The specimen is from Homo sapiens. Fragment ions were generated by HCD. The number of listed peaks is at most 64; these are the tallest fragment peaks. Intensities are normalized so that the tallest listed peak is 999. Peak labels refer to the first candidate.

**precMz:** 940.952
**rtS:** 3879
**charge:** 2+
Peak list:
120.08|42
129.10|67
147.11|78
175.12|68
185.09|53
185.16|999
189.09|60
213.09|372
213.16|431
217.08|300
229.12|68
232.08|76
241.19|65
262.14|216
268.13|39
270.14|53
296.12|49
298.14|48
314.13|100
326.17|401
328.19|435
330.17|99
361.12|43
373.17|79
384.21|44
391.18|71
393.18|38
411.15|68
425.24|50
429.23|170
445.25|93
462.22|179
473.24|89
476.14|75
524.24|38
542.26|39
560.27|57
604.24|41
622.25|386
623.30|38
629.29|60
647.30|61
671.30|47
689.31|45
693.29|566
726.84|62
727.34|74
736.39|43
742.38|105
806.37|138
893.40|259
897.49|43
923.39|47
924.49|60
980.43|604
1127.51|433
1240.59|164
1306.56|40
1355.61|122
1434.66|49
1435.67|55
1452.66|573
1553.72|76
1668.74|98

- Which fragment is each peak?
  147.11: y1 +K; 262.14: y2 +D; 391.18: y3 +E; 462.22: y4 +A; 622.25: y5 +C(cam); 693.29: y6 +A; 806.37: y7 +I; 893.40: y8 +S; 980.43: y9 +S; 1127.51: y10 +F; 1240.59: y11 +L; 1355.61: y12 +D; 1452.66: y13 +P; 726.84: y13++; 1553.72: y14 +T; 1668.74: y15 +D; 213.16: b2 +VI; 328.19: b3 +D; 429.23: b4 +T; 129.10: y1-H2O; 373.17: y3-H2O; 604.24: y5-H2O; 1434.66: y13-H2O; 623.30: b6-H2O; 736.39: b7-H2O; 185.16: a2; 185.09: int PD-CO; 189.09: int DT-CO; 213.09: int PD; 217.08: int DT; 229.12: int ID; 232.08: int AC(cam); 296.12: int DTP-H2O; 314.13: int DTP; 326.17: int PDL; 330.17: int IDT; 361.12: int C(cam)AE; 473.24: int PDLF; 476.14: int C(cam)AED; 560.27: int PDLFS; 647.30: int PDLFSS; 120.08: imm(F); 727.34: y13++ M+1; 1435.67: y13-H2O M+1

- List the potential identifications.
  #1 VIDTPDLFSSIAC(cam)AEDK (prob. 99%)

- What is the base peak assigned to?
  You are looking at a2 at m/z 185.16, which corresponds to the first 2 residues (VI), charge 1+, minus CO.

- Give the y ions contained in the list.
  y1, y2, y3, y4, y5, y6, y7, y8, y9, y10, y11, y12, y13, y14 and y15.

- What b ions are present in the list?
  b2, b3 and b4.